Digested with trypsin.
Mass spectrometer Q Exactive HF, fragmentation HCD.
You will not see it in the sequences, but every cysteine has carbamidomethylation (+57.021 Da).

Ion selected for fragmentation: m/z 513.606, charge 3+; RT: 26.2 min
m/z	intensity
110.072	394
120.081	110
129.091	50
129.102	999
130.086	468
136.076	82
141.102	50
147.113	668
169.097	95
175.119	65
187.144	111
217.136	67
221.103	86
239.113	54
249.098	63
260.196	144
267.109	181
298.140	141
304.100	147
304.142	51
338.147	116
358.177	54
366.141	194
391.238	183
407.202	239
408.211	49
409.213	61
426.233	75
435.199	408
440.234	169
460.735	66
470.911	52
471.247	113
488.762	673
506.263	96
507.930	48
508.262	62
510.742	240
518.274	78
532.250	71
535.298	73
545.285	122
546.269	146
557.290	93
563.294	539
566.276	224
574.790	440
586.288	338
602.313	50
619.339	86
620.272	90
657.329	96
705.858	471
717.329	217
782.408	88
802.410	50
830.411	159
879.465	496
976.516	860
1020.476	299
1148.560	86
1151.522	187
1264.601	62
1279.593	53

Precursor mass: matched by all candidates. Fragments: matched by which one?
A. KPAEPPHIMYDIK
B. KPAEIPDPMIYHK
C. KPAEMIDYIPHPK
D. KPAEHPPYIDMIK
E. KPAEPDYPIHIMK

D
How many b and y ions does each candidate match? 8 for A, 5 for B, 5 for C, 18 for D and 9 for E.

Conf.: 0.99
Marked peaks: 147.113 is y1 +K, 260.196 is y2 +I, 391.238 is y3 +M, 506.263 is y4 +D, 619.339 is y5 +I, 782.408 is y6 +Y, 879.465 is y7 +P, 440.234 is y7++, 976.516 is y8 +P, 488.762 is y8++, 557.290 is y9++ +H, 657.329 is y11++ +AE, 705.858 is y12++ +P, 470.911 is y12+++, 426.233 is b4, 563.294 is b5 +H, 460.735 is b8++ +PPY, 1148.560 is b10 +ID, 574.790 is b10++, 129.102 is y1-H2O, 130.086 is y1-NH3, 602.313 is y5-NH3, 409.213 is b4-NH3, 545.285 is b5-H2O, 546.269 is b5-NH3, 566.276 is b10-NH3++, 535.298 is a5, 507.930 is precursor-NH3+++, 141.102 is internal PA-CO, 169.097 is internal PA, 239.113 is internal EH-CO, 249.098 is internal EH-H2O, 267.109 is internal EH, 298.140 is internal PAE, 338.147 is internal AEH, 358.177 is internal PPY, 435.199 is internal PAEH, 532.250 is internal PAEHP, 586.288 is internal PPYID, 620.272 is internal PYIDM, 717.329 is internal PPYIDM, 110.072 is immonium H, 136.076 is immonium Y, 508.262 is precursor-NH3+++ iso1